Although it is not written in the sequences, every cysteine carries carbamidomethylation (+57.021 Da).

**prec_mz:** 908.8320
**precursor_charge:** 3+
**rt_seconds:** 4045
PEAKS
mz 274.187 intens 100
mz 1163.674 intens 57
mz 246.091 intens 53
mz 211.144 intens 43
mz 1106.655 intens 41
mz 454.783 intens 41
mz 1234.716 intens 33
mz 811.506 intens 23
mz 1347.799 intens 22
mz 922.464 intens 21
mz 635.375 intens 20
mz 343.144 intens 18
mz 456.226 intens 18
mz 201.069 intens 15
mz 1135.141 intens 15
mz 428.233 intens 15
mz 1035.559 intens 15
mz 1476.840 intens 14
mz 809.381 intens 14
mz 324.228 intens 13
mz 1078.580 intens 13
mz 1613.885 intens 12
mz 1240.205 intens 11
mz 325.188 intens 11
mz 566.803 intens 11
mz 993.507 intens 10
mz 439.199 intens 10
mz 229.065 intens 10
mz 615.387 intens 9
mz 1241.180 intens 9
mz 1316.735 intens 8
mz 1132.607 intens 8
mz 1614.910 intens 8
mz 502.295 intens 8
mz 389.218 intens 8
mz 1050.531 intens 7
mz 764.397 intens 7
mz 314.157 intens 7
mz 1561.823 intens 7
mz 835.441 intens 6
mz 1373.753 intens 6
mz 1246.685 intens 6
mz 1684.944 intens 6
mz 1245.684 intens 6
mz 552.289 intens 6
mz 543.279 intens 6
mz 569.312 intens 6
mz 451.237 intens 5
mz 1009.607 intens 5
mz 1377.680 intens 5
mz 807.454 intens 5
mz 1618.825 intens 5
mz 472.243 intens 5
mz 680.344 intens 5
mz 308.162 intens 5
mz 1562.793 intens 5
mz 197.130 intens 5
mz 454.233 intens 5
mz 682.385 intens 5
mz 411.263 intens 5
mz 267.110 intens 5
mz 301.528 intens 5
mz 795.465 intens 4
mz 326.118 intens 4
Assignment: MNPIISAAELAHELAGPTPPVLLDVR - firm
Mods: none
Precursor error: +2.3 ppm
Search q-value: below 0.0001
Observed mass: 2723.474 Da
Order not fixed by the main ion series: M1-N2, S6-L10, P20-V21, V25-R26
Annotation:
| m/z | ion |
|---|---|
| 197.130 | int(PV) |
| 211.144 | int(PI) |
| 229.065 | b2-17 |
| 246.091 | b2 |
| 267.110 | int(HE) |
| 274.187 | y2 |
| 324.228 | int(PII) |
| 325.188 | int(NPI) |
| 326.118 | b3-17 |
| 343.144 | b3 |
| 389.218 | y3 |
| 411.263 | int(PIIS) |
| 428.233 | a4 |
| 439.199 | b4-17 |
| 454.783 | y8^2+ |
| 456.226 | b4 |
| 502.295 | y4 |
| 552.289 | b5-17 |
| 569.312 | b5 |
| 615.387 | y5 |
| 635.375 | int(PPVLLD) |
| 680.344 | b13-18^2+ |
| 807.454 | y15^2+ |
| 811.506 | y7 |
| 1009.607 | y9 |
| 1078.580 | y21^2+ |
| 1106.655 | y10 |
| 1135.141 | y22^2+ |
| 1163.674 | y11 |
| 1234.716 | y12 |
| 1240.205 | y24^2+ |
| 1347.799 | y13 |
| 1377.680 | b13 |
| 1476.840 | y14 |
| 1561.823 | b15 |
| 1613.885 | y15 |
| 1618.825 | b16 |
| 1684.944 | y16 |

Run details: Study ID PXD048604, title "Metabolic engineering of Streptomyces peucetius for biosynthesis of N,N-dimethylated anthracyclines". The sample was taken from Streptomyces peucetius subsp. caesius. Proteins were cut into peptides with trypsin. Acquired on Q Exactive HF with HCD.